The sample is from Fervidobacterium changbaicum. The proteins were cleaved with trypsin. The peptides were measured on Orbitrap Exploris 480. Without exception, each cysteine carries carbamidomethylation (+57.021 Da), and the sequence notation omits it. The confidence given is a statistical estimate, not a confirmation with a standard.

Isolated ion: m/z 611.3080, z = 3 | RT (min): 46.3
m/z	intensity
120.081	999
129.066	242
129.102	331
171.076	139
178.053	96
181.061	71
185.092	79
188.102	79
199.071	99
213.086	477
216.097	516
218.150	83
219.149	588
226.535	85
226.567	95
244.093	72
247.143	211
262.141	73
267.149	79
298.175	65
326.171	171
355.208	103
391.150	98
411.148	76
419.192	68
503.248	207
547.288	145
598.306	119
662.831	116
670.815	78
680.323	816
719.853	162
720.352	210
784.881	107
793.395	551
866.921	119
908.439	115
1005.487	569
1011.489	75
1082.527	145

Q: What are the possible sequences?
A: VFFNELAQQERDHAK (firm)

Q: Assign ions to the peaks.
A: F immonium (120.081), y1-H2O (129.102), y2 (218.150), a2 (219.149), b2 (247.143), y3 (355.208), y10^2 (598.306), y11^2 (662.831), y12^2 (719.853), y12^2 iso1 (720.352), y13-NH3^2 (784.881), y13^2 (793.395), y14^2 (866.921), y8 (1011.489), y9 (1082.527)

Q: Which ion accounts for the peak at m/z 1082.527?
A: The signal at m/z 1082.527 corresponds to y9, namely the last 9 residues (AQQERDHAK), charge 1+.